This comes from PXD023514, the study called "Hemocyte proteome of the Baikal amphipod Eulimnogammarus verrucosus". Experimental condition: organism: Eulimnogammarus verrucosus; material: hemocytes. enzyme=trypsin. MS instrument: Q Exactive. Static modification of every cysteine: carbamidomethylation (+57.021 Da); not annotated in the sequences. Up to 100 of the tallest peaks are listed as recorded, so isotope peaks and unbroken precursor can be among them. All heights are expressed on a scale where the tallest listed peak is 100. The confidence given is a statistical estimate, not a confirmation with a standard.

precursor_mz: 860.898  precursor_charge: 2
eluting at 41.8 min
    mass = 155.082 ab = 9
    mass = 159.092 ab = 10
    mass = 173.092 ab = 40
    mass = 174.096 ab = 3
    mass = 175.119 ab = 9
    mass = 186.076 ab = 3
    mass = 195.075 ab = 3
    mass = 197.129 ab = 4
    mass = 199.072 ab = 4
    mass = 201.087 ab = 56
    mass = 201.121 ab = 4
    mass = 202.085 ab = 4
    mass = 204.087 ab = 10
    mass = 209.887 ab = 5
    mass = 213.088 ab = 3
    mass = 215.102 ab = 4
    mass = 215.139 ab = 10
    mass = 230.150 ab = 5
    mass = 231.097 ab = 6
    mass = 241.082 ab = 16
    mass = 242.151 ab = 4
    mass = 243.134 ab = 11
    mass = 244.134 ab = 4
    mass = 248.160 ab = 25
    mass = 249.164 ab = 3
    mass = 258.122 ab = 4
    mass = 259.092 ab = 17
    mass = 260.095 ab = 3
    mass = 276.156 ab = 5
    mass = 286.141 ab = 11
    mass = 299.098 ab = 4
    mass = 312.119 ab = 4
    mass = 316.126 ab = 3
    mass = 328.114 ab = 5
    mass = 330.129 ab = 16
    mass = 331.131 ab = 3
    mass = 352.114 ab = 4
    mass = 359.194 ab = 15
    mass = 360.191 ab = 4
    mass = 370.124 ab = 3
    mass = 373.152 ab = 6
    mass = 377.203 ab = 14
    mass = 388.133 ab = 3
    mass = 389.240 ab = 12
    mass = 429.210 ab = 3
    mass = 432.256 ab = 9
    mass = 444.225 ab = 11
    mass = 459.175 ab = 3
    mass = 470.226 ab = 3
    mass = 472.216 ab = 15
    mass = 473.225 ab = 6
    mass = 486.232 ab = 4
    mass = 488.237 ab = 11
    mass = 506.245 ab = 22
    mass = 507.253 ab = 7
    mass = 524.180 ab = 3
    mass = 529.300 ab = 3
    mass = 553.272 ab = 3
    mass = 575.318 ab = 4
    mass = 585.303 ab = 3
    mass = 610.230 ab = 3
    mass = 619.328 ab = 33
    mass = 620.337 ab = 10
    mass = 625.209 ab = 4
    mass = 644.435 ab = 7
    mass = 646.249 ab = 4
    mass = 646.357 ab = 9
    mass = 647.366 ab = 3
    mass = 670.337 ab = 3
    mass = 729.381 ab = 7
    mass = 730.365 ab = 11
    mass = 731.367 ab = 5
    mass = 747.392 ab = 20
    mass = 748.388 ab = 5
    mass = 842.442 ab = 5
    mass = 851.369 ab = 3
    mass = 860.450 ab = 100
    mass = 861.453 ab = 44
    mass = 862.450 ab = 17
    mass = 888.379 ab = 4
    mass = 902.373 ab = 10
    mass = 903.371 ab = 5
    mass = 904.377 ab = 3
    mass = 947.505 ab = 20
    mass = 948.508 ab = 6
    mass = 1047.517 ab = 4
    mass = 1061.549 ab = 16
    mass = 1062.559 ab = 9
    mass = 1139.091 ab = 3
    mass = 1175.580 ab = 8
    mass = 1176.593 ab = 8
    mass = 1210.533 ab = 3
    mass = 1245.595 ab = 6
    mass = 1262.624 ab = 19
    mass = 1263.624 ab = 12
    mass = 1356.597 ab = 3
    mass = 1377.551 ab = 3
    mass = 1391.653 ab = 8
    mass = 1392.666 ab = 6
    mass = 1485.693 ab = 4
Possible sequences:
1. AEEESNNSLQLEETK (prob. 99%)
Modifications: none; Molecular formula: C69H113N19O32; Monoisotopic mass: 1719.7799 Da; Share of listed intensity explained: 54%; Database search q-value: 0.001; Observed mass: 1719.781 Da
Assignments:
* 248.16 = y2 +TK
* 377.20 = y3 +E
* 506.25 = y4 +E
* 619.33 = y5 +L
* 747.39 = y6 +Q
* 947.51 = y8 +SL
* 1061.55 = y9 +N
* 1175.58 = y10 +N
* 1262.62 = y11 +S
* 1391.65 = y12 +E
* 201.09 = b2 +AE
* 330.13 = b3 +E
* 459.18 = b4 +E
* 230.15 = y2-18
* 359.19 = y3-18
* 488.24 = y4-18
* 729.38 = y6-18
* 730.37 = y6-17
* 1245.60 = y11-17
* 312.12 = b3-18
* 173.09 = a2
* 213.09 = ET-18 internal
* 215.14 = LE-28 internal
* 231.10 = ET internal
* 241.08 = EE-18 internal
* 242.15 = LQ internal
* 243.13 = LE internal
* 259.09 = EE internal
* 316.13 = SNN internal
* 370.12 = EEE-18 internal
* 388.13 = EEE internal
* 429.21 = NNSL internal
* 473.23 = LEET internal
* 174.10 = a2+i
* 249.16 = y2+i
* 260.10 = EE internal+i
* 331.13 = b3+i
* 507.25 = y4+i
* 731.37 = y6-17+i
* 748.39 = y6+i
* 948.51 = y8+i
* 1062.56 = y9+i
* 1176.59 = y10+i
* 1263.62 = y11+i
* 1392.67 = y12+i